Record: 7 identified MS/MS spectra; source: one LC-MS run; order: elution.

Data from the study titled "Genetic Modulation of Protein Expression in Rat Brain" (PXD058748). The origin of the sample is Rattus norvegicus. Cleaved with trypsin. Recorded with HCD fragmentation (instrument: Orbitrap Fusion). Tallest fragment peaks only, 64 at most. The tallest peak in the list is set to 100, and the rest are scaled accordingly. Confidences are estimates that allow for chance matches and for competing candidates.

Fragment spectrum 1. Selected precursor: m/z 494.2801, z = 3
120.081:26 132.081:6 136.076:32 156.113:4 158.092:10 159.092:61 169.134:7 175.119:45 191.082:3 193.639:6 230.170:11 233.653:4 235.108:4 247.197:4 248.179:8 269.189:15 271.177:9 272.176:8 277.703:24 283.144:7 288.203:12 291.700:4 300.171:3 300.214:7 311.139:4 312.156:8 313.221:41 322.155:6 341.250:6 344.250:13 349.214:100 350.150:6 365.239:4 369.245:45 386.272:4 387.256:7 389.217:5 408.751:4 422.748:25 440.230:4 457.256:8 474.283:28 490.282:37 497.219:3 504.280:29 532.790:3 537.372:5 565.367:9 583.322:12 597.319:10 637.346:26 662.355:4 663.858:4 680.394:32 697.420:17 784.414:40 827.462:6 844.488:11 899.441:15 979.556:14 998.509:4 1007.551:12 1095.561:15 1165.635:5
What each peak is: 175.119 y1 +R | 288.203 y2 +L | 474.283 y3 +W | 637.346 y4 +Y | 784.414 y5 +F | 899.441 y6 +D | 998.509 y7 +V | 1095.561 y8 +P | 386.272 b1 +[TMT6plex]-R | 193.639 b1++ | 291.700 b3++ +PV | 697.420 b4 +D | 349.214 b4++ | 844.488 b5 +F | 422.748 b5++ | 1007.551 b6 +Y | 504.280 b6++ | 597.319 b7++ +W | 158.092 y1-NH3 | 271.177 y2-NH3 | 457.256 y3-NH3 | 233.653 b2-NH3++ | 565.367 b3-NH3 | 680.394 b4-NH3 | 827.462 b5-NH3 | 979.556 a6 | 272.176 WL-CO internal | 283.144 FY-CO internal | 300.171 WL internal | 311.139 FY internal | 312.156 PVD internal | 322.155 YW-CO internal | 350.150 YW internal | 497.219 FYW internal | 120.081 imm(F) | 136.076 imm(Y) | 159.092 imm(W) | 230.170 tag ion
Top candidate: [TMT6plex]-RPVDFYWLR
Probability: 0.99

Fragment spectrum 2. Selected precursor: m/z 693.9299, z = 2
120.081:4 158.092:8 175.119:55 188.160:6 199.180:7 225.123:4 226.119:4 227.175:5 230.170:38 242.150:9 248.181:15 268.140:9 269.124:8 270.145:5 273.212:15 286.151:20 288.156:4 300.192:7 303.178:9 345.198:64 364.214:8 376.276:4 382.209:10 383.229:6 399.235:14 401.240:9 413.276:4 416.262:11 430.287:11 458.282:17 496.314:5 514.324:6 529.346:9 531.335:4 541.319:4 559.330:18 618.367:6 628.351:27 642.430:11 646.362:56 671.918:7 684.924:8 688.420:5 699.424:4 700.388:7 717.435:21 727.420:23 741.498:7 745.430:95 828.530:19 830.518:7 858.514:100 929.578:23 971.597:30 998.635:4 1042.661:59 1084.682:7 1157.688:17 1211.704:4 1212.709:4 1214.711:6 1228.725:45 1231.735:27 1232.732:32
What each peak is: 175.119 y1 +R | 303.178 y2 +Q | 416.262 y3 +L | 529.346 y4 +I | 642.430 y5 +L | 741.498 y6 +V | 828.530 y7 +S | 929.578 y8 +T | 1042.661 y9 +L | 345.198 b1 +[TMT6plex]-D | 458.282 b2 +L | 559.330 b3 +T | 646.362 b4 +S | 745.430 b5 +V | 858.514 b6 +L | 971.597 b7 +I | 1084.682 b8 +L | 158.092 y1-NH3 | 286.151 y2-NH3 | 399.235 y3-NH3 | 541.319 b3-H2O | 628.351 b4-H2O | 727.420 b5-H2O | 430.287 a2 | 531.335 a3 | 618.367 a4 | 717.435 a5 | 830.518 a6 | 684.924 parent-H2O++ | 199.180 LI-CO internal | 227.175 LI internal | 242.150 LQ internal | 270.145 TSV-H2O internal | 288.156 TSV internal | 300.192 SVL internal | 401.240 LTSV internal | 413.276 SVLI internal | 230.170 tag ion
Top candidate: [TMT6plex]-DLTSVLILQR
Probability: 0.99

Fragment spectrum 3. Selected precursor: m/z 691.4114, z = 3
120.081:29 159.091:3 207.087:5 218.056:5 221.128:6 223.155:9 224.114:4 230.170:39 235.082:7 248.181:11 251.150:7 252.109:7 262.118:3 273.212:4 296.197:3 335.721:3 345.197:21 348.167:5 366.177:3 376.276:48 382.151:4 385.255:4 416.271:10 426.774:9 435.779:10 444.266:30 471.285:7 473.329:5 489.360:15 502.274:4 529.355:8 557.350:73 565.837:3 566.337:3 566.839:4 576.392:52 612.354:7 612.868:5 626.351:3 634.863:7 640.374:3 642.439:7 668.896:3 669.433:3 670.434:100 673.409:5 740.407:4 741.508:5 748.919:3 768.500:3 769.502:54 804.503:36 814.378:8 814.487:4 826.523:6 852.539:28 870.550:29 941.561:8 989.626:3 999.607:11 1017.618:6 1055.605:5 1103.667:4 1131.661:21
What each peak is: 376.276 y1 +K[TMT6plex] | 489.360 y2 +I | 576.392 y3 +S | 804.503 y5 +LD | 941.561 y6 +H | 471.285 y6++ | 1055.605 y7 +N | 345.197 b1 +[TMT6plex]-D | 444.266 b2 +V | 557.350 b3 +L | 670.434 b4 +L | 769.502 b5 +V | 870.550 b6 +T | 1017.618 b7 +F | 1131.661 b8 +N | 634.863 b9++ +H | 748.919 b11++ +LD | 673.409 y4-H2O | 852.539 b6-H2O | 999.607 b7-H2O | 626.351 b9-NH3++ | 740.407 b11-NH3++ | 416.271 a2 | 529.355 a3 | 642.439 a4 | 741.508 a5 | 989.626 a7 | 1103.667 a8 | 223.155 HL-CO internal | 224.114 NH-CO internal | 251.150 HL internal | 252.109 NH internal | 262.118 FN internal | 366.177 HLD internal | 120.081 imm(F) | 230.170 tag ion
Top candidate: [TMT6plex]-DVLLVTFNHLDSIK[TMT6plex]
Probability: 0.99

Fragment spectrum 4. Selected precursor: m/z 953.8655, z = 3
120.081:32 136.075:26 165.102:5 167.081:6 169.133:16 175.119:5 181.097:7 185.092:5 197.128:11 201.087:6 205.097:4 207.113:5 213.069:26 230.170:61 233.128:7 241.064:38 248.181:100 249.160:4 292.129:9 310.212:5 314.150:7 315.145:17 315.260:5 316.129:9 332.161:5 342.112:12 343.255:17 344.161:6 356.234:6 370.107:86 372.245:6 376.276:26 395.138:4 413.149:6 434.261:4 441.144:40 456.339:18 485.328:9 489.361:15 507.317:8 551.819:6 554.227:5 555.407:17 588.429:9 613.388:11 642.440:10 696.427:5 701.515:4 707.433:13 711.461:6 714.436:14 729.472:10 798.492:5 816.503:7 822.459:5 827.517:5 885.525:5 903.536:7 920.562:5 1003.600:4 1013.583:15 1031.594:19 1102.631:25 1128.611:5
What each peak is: 376.276 y1 +K[TMT6plex] | 489.361 y2 +L | 588.429 y3 +V | 701.515 y4 +L | 372.245 b2 +[TMT6plex]-AA | 485.328 b3 +L | 613.388 b4 +Q | 714.436 b5 +T | 827.517 b6 +I | 1013.583 b8 +GE | 1128.611 b9 +D | 696.427 b5-H2O | 136.075 imm(Y) | 230.170 tag ion
Top candidate: [TMT6plex]-AALQTIGEDQGQNPYTELLVLK[TMT6plex]
Probability: 0.99

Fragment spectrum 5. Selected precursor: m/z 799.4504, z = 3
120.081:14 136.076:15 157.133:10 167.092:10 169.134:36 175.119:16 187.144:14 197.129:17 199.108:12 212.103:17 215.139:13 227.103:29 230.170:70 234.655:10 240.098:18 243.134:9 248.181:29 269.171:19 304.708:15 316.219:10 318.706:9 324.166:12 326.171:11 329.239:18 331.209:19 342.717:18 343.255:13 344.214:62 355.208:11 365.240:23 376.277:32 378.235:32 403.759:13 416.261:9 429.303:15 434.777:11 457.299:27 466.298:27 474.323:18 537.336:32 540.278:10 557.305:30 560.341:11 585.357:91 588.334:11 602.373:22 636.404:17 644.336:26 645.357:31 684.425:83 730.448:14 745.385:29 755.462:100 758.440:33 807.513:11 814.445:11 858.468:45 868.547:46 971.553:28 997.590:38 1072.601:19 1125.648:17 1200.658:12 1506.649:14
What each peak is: 175.119 y1 +R | 331.209 y3 +VG | 557.305 y5 +PE | 644.336 y6 +S | 745.385 y7 +T | 858.468 y8 +L | 971.553 y9 +I | 1072.601 y10 +T | 1200.658 y11 +Q | 344.214 b1 +[TMT6plex]-N | 457.299 b2 +L | 585.357 b3 +Q | 684.425 b4 +V | 755.462 b5 +A | 868.547 b6 +L | 997.590 b7 +E | 1125.648 b8 +Q | 540.278 y5-NH3 | 316.219 a1 | 429.303 a2 | 187.144 TI-CO internal | 197.129 TI-H2O internal | 199.108 PE-CO internal | 215.139 TI internal | 227.103 PE internal | 243.134 LE internal | 326.171 PEV internal | 230.170 tag ion
Top candidate: [TMT6plex]-NLQVALEQAQTILTSPEVGR
Probability: 0.99

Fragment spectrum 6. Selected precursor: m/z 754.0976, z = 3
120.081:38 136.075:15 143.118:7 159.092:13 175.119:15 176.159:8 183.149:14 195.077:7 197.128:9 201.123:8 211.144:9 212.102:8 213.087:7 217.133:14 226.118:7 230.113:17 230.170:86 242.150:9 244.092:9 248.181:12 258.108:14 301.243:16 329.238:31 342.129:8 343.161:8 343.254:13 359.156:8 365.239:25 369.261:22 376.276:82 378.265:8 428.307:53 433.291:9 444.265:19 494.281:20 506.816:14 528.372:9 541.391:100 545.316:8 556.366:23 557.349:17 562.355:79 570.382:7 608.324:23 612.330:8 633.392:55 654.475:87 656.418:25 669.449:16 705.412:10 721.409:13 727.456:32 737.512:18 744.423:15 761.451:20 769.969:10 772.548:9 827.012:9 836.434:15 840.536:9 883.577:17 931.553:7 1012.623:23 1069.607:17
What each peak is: 376.276 y1 +K[TMT6plex] | 562.355 y2 +W | 633.392 y3 +A | 761.451 y4 +Q | 931.553 y6 +GL | 329.238 b1 +[TMT6plex]-V | 428.307 b2 +V | 541.391 b3 +L | 654.475 b4 +L | 883.577 b6 +TQ | 1012.623 b7 +E | 744.423 y4-NH3 | 737.512 b5-H2O | 301.243 a1 | 212.102 TQ-H2O internal | 230.113 TQ internal | 242.150 LQ internal | 244.092 DAG internal | 258.108 QE internal | 359.156 TQE internal | 159.092 imm(W) | 230.170 tag ion
Top candidate: [TMT6plex]-VVLLTQEMDAGLQAWK[TMT6plex]
Probability: 0.99

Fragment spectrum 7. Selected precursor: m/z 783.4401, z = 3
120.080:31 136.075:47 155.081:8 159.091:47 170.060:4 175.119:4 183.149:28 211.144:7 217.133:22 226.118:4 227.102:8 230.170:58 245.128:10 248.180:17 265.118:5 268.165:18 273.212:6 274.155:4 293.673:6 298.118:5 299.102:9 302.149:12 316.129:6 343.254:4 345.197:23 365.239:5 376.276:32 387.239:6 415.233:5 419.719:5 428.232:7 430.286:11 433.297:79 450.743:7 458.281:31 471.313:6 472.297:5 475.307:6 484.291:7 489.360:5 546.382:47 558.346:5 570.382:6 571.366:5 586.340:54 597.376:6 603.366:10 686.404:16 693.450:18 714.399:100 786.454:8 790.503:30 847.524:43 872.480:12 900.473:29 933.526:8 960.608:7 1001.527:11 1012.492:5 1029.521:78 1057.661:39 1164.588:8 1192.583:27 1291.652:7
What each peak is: 376.276 y1 +K[TMT6plex] | 433.297 y2 +G | 546.382 y3 +L | 693.450 y4 +F | 790.503 y5 +P | 847.524 y6 +G | 960.608 y7 +L | 1057.661 y8 +P | 345.197 b1 +[TMT6plex]-D | 458.281 b2 +I | 586.340 b3 +Q | 714.399 b4 +Q | 900.473 b5 +W | 1029.521 b6 +E | 1192.583 b7 +Y | 1291.652 b8 +V | 387.239 y5-NH3++ | 472.297 y7-NH3++ | 1012.492 b6-NH3 | 430.286 a2 | 558.346 a3 | 686.404 a4 | 872.480 a5 | 1001.527 a6 | 1164.588 a7 | 155.081 GP internal | 183.149 PL-CO internal | 211.144 PL internal | 217.133 PF-CO internal | 245.128 PF internal | 268.165 PLG internal | 298.118 WE-H2O internal | 302.149 GPF internal | 316.129 WE internal | 415.233 LGPF internal | 120.080 imm(F) | 136.075 imm(Y) | 159.091 imm(W) | 230.170 tag ion
Top candidate: [TMT6plex]-DIQQWEYVPLGPFLGK[TMT6plex]
Probability: 0.99